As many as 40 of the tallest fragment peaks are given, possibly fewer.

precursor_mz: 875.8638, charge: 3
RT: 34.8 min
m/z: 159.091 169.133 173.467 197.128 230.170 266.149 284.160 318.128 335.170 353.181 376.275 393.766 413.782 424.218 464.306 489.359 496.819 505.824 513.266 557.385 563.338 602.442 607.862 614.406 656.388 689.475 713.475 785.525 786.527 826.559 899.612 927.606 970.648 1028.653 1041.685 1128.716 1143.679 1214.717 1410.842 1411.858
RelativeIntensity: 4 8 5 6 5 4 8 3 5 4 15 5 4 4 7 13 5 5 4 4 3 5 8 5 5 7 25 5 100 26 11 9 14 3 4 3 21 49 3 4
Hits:
1) (tmt)-TLLGVITTDAPVSSAALPSLLK(tmt) [99%]
Modified residues: a TMT 6/10/11-plex tag on the N-terminus and a TMT 6/10/11-plex tag on K22; Intensity explained: 85%; Backbone bonds with an ion: 18 of 21; Cleavage: one end was not made by the enzyme; Residues the ladder does not order: T1-L3, P11-V12
Fragment matches:
int(PV-CO) 169.133
int(PV) 197.128
intact tag 230.170
int(PVS-H2O) 266.149
int(PVS) 284.160
int(TTD) 318.128
y1 376.275
y5²⁺ 393.766
y2 489.359
int(PVSSAA) 513.266
b3 557.385
y3 602.442
b4 614.406
y4 689.475
b5 713.475
y5 786.527
b6 826.559
y6 899.612
b7 927.606
y7 970.648
b8 1028.653
y8 1041.685
y9 1128.716
b9 1143.679
b10 1214.717
b12 1410.842
y12 1411.858

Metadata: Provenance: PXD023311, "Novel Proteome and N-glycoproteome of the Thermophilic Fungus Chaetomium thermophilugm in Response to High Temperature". Sample origin: Thermochaetoides thermophila. Experimental condition: strain: CGMCC 3.17990; material: mycelium; medium: CCM medium; time: 3 days growth; temperature: 30, 50 and 55 °C mixed in one TMT set; fraction: 10. The protease here was trypsin. Spectra were acquired by HCD fragmentation; the instrument was Q Exactive Plus.